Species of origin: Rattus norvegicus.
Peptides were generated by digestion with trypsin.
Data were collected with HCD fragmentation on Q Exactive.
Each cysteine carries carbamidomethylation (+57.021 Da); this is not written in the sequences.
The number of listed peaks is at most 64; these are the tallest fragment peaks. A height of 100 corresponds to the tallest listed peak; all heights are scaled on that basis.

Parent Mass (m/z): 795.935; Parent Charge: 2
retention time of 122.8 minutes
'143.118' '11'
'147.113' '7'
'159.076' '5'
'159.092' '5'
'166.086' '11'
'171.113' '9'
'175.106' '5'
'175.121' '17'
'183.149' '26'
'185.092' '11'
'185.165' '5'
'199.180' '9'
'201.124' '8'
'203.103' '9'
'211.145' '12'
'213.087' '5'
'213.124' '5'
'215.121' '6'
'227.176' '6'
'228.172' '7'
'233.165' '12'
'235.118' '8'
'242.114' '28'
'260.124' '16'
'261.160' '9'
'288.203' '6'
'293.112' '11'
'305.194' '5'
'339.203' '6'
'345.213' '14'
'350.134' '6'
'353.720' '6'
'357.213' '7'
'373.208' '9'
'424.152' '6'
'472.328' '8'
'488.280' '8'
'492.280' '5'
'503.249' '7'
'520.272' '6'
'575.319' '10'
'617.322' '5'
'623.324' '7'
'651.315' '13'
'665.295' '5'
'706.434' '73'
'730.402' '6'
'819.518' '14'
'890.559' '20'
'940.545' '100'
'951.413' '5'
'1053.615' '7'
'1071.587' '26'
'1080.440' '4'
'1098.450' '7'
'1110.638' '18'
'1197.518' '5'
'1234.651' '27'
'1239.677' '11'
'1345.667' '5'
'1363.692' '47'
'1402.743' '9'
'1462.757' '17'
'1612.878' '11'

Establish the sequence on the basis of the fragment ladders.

At charge 2+, a precursor m/z of 795.935 gives a neutral mass of 1589.855 Da.

The y series goes from the C-terminus, and its starting value is water plus a proton (19.018):
y1 175.121: +156.103 = R
y2 288.203: +113.082 = L/I
y4 488.280: +200.077 = a gap, perhaps A + E
y5 617.322: +129.042 = E
y6 730.402: +113.080 = L/I
y8 940.545: +210.143 = a gap, perhaps L/I + P
y9 1071.587: +131.042 = M
y10 1234.651: +163.064 = Y
y11 1363.692: +129.041 = E
y12 1462.757: +99.065 = V
What remains between the final y ion and the whole peptide (MH+)? 128.11 = K

b ladder, starting at 1.007 for a proton, read from the N-terminus:
b2 228.172: +227.165 = a gap, perhaps K + V
b3 357.213: +129.041 = E
b4 520.272: +163.059 = Y
b5 651.315: +131.043 = M

Reading, N- to C-terminus: KVEYM[210.143 Da]LE[200.077 Da]LR (unresolved stretches are given as masses). L stands for leucine or isoleucine, which have the same mass.

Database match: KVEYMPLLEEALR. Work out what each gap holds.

PL weighs 210.137, for the gap of 210.143.
EA weighs 200.080, for the gap of 200.077.
Its calculated mass is 1589.849 Da, and the precursor gives 1589.855.

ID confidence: 0.99
Explained peaks: 175.121 [y1]; 211.145 [b2-NH3]; 228.172 [b2]; 288.203 [y2]; 339.203 [b3-H2O]; 357.213 [b3]; 424.152 [internal-EYM]; 488.280 [y4]; 492.280 [a4]; 503.249 [b4-NH3]; 520.272 [b4]; 617.322 [y5]; 623.324 [a5]; 651.315 [b5]; 730.402 [y6]; 940.545 [y8]; 1071.587 [y9]; 1234.651 [y10]; 1345.667 [y11-H2O]; 1363.692 [y11]; 1462.757 [y12]